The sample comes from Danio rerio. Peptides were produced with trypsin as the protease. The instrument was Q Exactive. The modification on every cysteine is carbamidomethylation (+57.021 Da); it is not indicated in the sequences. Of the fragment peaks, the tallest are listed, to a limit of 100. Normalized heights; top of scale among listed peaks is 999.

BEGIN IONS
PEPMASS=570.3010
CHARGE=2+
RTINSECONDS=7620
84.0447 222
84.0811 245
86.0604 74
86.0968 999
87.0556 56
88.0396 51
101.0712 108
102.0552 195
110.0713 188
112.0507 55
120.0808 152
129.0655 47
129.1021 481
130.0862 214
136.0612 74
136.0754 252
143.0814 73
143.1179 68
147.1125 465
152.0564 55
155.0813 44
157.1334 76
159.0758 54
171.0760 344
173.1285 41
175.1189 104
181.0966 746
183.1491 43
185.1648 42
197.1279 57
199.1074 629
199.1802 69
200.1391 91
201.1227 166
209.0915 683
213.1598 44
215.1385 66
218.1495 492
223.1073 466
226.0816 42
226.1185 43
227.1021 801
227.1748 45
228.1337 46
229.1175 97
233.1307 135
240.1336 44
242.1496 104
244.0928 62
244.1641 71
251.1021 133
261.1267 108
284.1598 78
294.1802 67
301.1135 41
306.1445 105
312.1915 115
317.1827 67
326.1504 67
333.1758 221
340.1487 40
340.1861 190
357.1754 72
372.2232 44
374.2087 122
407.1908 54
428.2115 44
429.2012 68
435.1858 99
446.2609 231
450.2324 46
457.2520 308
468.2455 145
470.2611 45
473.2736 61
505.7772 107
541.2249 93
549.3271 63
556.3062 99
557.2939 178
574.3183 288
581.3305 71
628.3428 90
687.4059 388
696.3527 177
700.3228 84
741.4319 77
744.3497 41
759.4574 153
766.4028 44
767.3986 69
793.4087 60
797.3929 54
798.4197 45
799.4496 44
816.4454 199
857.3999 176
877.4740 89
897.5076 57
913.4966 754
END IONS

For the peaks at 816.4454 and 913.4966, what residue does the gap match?
With a residue mass of 97.0528, proline (P) matches the gap of 97.0512.

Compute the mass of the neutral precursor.
Result 1138.587 Da; calc: (m/z − 1.00728) × 2.

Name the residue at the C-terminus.
Lysine (K)

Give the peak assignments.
[(84.0447, "Imm-E-H2O"), (84.0811, "Imm-K-NH3"), (86.0968, "Imm-L/I"), (88.0396, "Imm-D"), (101.0712, "Imm-Q"), (102.0552, "a1"), (129.1021, "y1-H2O"), (130.0862, "y1-NH3"), (147.1125, "y1"), (199.1074, "a2"), (200.1391, "y2-H2O"), (201.1227, "y2-NH3"), (209.0915, "b2-H2O"), (218.1495, "y2"), (227.1021, "b2"), (229.1175, "LD internal"), (242.1496, "IQ internal"), (306.1445, "b3-H2O"), (333.1758, "y3"), (340.1861, "PEI internal"), (357.1754, "QLD internal"), (428.2115, "QLDA internal"), (435.1858, "b4-H2O"), (446.2609, "y4"), (457.2520, "y8++"), (468.2455, "PEIQ internal"), (470.2611, "IQLD internal"), (505.7772, "y9++"), (556.3062, "y5-H2O"), (557.2939, "y5-NH3"), (574.3183, "y5"), (581.3305, "PEIQL internal"), (687.4059, "y6"), (696.3527, "PEIQLD internal"), (816.4454, "y7"), (913.4966, "y8")]

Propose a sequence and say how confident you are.
EPPEIQLDAK
Confidence: very high, 99%

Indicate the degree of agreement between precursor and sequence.
Error +0.4 ppm vs. calculated m/z 570.3008.

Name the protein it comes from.
Titin isoform X1 (ttn.2, A0AC58GHF7), residues 12324 to 12333; number of other genes with the same peptide: 1.

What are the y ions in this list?
y1, y2, y3, y4, y5, y6, y7, y8 and y9.

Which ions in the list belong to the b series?
b2.